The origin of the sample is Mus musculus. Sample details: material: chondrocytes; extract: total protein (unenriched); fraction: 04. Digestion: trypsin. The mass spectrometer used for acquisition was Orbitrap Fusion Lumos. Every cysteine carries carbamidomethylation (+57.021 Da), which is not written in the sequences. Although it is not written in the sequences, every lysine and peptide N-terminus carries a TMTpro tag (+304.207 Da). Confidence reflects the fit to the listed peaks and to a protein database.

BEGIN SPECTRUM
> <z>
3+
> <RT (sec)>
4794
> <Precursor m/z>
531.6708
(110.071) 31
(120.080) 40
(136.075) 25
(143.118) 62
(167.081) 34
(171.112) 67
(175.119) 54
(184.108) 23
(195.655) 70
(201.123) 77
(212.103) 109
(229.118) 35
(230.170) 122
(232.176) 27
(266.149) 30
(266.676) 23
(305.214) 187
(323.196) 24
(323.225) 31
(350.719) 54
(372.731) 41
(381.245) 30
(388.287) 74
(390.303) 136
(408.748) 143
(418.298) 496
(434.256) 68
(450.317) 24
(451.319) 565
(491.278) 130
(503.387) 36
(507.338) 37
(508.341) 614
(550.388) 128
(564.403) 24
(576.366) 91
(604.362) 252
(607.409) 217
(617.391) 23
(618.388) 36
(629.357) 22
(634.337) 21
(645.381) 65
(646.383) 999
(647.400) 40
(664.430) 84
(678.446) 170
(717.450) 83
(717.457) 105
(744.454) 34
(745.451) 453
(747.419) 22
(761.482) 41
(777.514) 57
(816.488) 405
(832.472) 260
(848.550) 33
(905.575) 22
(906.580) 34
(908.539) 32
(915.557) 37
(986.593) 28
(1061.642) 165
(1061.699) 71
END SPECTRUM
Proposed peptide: INNVAVAVGK (prob. 99%)
Formula: C59[13C]14H127N15[15N]4O19
Theoretical neutral mass: 1591.9907 Da
Explained intensity: 62%
Bonds covered: 8 of 9
Source protein: Integral membrane protein GPR180 (Gpr180, Q8BPS4)
Precursor neutral mass: 1591.991 Da
Residues whose order the peaks leave open: none
Fragment assignments: 451.319 [y1 +K], 508.341 [y2 +G], 607.409 [y3 +V], 678.446 [y4 +A], 777.514 [y5 +V], 848.550 [y6 +A], 418.298 [b1 +I], 646.383 [b3 +NN], 745.451 [b4 +V], 816.488 [b5 +A], 915.557 [b6 +V], 986.593 [b7 +A], 629.357 [b3-NH3], 390.303 [a1], 618.388 [a3], 717.457 [a4], 143.118 [int(VA-CO)], 171.112 [int(VA)], 305.214 [cleaved tag]
Likely also present: EGLLDPNVK (3+, m/z 531.65): 491.278 [b2], 550.388 [y2], 604.362 [b3], 664.430 [y3], 717.450 [b4], 761.482 [y4], 832.472 [b5]